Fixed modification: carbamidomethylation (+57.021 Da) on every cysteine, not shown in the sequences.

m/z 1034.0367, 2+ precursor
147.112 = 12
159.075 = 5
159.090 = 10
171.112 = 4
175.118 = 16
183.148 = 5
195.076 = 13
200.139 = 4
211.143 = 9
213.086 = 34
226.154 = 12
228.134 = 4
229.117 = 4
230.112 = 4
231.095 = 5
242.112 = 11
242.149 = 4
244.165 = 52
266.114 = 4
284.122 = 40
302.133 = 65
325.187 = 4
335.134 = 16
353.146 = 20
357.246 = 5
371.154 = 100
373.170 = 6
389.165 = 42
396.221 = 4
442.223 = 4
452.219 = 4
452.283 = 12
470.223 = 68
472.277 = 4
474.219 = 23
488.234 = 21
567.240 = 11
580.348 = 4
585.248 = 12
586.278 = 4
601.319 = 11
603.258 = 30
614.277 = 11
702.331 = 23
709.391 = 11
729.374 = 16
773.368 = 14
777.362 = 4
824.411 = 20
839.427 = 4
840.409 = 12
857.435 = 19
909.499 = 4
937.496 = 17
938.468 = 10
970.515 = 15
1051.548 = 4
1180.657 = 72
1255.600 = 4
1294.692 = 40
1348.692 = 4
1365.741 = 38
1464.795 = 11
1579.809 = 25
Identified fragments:
147.112 → y1
244.165 → y2
357.246 → y3
472.277 → y4
601.319 → y5
729.374 → y6
857.435 → y7
970.515 → y8
1180.657 → y10
1294.692 → y11
1365.741 → y12
1464.795 → y13
1579.809 → y14
231.095 → b2
302.133 → b3
389.165 → b4
488.234 → b5
603.258 → b6
702.331 → b7
773.368 → b8
226.154 → y2-18
839.427 → y7-18
840.409 → y7-17
1348.692 → y12-17
213.086 → b2-18
284.122 → b3-18
371.154 → b4-18
470.223 → b5-18
585.248 → b6-18
159.075 → internal-AS
171.112 → internal-VA
183.148 → internal-PL-28
211.143 → internal-PL
229.117 → internal-DL
242.149 → internal-LQ
325.187 → internal-NPL
373.170 → internal-ASVD
396.221 → internal-ANPL
452.283 → internal-PLLQ
Putative IDs: {"[Acetyl]-STASVDVANPLLQQEDLPK": "very strong, 99%"}
Formula: C89H147N23O33
Error: +2.7 ppm
Backbone bonds with an ion: 16 of 18
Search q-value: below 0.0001
Source protein: oligopeptidase A (PTTT1_LOCUS2344, A0A8J9RZ95)
Taxon: Phaeodactylum tricornutum
Precursor neutral mass: 2066.059 Da

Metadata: The analysed material came from Phaeodactylum tricornutum. Experimental condition: material: cells. Protease for the digest: trypsin. Measured on Q Exactive Plus.